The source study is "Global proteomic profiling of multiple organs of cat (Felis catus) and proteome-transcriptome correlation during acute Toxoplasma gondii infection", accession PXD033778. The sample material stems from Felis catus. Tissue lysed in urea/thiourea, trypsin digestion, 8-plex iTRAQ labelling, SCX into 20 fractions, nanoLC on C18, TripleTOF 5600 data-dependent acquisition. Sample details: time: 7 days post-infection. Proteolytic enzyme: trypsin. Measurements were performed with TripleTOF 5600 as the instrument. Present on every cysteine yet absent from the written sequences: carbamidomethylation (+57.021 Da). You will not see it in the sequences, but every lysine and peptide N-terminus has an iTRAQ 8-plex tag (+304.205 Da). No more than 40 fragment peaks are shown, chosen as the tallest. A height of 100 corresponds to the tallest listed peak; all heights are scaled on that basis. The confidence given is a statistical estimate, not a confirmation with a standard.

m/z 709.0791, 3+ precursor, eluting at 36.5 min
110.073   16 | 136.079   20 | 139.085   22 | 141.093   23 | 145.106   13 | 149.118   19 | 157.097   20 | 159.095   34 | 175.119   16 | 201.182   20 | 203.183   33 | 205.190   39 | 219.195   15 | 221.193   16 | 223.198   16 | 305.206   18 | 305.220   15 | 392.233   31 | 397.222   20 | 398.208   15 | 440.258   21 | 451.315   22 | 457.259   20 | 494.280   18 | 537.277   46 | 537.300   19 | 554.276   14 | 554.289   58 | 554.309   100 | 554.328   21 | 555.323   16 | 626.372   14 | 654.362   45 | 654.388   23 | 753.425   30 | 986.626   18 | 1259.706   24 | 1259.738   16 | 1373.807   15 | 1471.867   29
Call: SYVVLSWKPPGQR (90%)
Mods: only the fixed ones | Elemental formula: C85[13C]14H157N25[15N]2O24 | Share of listed intensity explained: 31% | Backbone bonds with an ion: 5 of 12 | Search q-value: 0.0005 | From protein: Myomesin 1 (MYOM1, A0ABI7WGJ8) | Location: 661-673 | Observed mass: 2124.215 Da | Residues whose order the peaks leave open: S1-V3, V4-L5, S6-K8, P10-Q12
Marked peaks: 136.079 = Imm-Y; 175.119 = y1; 457.259 = y4; 537.277 = y5-NH3; 537.300 = b2-H2O; 554.309 = y5; 626.372 = a3; 654.388 = b3; 1259.706 = y8; 1471.867 = y10